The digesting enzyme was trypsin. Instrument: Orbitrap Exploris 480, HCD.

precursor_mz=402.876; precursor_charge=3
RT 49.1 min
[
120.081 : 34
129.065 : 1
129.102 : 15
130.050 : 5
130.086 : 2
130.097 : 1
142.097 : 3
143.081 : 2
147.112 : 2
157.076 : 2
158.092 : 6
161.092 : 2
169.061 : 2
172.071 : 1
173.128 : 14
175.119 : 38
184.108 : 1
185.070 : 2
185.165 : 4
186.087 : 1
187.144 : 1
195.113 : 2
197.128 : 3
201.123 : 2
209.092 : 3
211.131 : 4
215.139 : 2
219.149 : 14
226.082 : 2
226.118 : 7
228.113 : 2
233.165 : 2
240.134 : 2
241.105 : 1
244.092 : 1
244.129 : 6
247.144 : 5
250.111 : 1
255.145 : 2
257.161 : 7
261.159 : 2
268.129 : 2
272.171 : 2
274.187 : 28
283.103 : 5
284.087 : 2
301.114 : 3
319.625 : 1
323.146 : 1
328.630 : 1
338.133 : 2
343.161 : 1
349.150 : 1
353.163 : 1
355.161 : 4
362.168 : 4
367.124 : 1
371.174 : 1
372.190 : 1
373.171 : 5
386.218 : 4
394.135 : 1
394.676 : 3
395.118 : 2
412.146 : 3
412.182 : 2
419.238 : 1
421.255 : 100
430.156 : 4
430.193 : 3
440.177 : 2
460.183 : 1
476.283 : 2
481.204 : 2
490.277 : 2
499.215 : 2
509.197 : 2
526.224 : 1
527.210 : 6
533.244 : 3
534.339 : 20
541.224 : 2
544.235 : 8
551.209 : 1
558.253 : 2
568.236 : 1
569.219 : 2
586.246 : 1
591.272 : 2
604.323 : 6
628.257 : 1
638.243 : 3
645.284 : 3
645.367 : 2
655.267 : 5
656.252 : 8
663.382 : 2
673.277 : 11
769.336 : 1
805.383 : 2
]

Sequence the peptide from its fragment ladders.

In neutral form, the 3+ precursor at m/z 402.876 has a mass of 1205.606 Da.

y series, C-terminal residue first, counted from water plus a proton (19.018):
y1 175.119: +156.101 = R
y2 274.187: +99.068 = V
y3 421.255: +147.068 = F
y4 534.339: +113.084 = L/I
y5 663.382: +129.043 = E
Last y ion to whole peptide (MH+): 543.23 = residues not identified by this step

Here is the b series, read from the N-terminus and starting from a proton (1.007):
b2 244.129: +243.122 = possibly D + K, or R + S (order not shown)
b3 373.171: +129.042 = E
b4 430.193: +57.022 = G
b5 544.235: +114.042 = N
b6 673.277: +129.042 = E

These steps get as far as <243.122>EGNELFVR, leaving the gaps open. L = Leu or Ile.

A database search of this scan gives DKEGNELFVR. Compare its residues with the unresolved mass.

243.122: DK, 243.122 by calculation
Peptide mass: 1205.604 Da (calculated).

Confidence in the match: 98%
Fragment assignments:
y3: 421.255
y1: 175.119
Imm-F: 120.081
y2: 274.187
y4: 534.339
internal-FV-CO: 219.149
b6: 673.277
b6-NH3: 656.252
b5: 544.235
y2-NH3: 257.161
b2-H2O: 226.118
y1-NH3: 158.092
b5-NH3: 527.210
b2: 244.129
internal-FV: 247.144
b6-H2O: 655.267
b3: 373.171
internal-EGN-H2O: 283.103
y3(2+): 211.131
b3-H2O: 355.161
internal-EGNE: 430.156
b4: 430.193
a6: 645.284
internal-EGN: 301.114
internal-LF-CO: 233.165
y5: 663.382
internal-NE-H2O: 226.082
y5-H2O: 645.367
internal-LF: 261.159
b4-H2O: 412.182
b6-NH3(2+): 328.630
internal-GN: 172.071
b7-NH3: 769.336
b5-H2O: 526.224
internal-NE: 244.092